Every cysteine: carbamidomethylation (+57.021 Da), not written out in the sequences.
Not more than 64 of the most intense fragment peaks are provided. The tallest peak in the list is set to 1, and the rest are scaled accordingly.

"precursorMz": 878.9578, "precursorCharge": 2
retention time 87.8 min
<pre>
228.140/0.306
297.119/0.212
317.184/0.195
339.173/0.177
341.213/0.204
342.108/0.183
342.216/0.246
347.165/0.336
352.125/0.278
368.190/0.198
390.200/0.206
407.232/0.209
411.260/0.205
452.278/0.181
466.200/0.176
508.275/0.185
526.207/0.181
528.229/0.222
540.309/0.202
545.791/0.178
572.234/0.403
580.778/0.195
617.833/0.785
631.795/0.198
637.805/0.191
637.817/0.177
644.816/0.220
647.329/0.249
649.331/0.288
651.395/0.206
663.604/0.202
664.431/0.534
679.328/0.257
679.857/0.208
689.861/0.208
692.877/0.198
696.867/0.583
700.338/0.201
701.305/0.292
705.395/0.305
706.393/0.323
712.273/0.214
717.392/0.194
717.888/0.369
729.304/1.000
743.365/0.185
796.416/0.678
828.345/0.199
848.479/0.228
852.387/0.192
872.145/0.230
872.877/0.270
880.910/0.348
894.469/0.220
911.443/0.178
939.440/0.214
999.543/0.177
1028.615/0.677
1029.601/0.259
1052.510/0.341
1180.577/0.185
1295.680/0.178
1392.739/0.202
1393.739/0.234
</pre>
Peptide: ASPESQEPLIQLVQAF 0.75; else another sequence or form 0.25
Neutral mass: 1755.901 Da
Identified fragments: a(7)+ 701.305, y(6)+ 705.395, b(7)-NH3+ 712.273, b(7)+ 729.304, a(9)+ 911.443, b(9)+ 939.440, y(9)+ 1028.615, b(10)+ 1052.510, b(11)+ 1180.577, b(13)+ 1392.739, b(13)+ isotope 1393.739

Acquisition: Sampled organism(s): Homo sapiens. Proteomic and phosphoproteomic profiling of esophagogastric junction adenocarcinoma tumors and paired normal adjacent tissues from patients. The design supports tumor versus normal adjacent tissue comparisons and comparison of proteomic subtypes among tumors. The protease here was trypsin. Spectra were acquired on autoflex.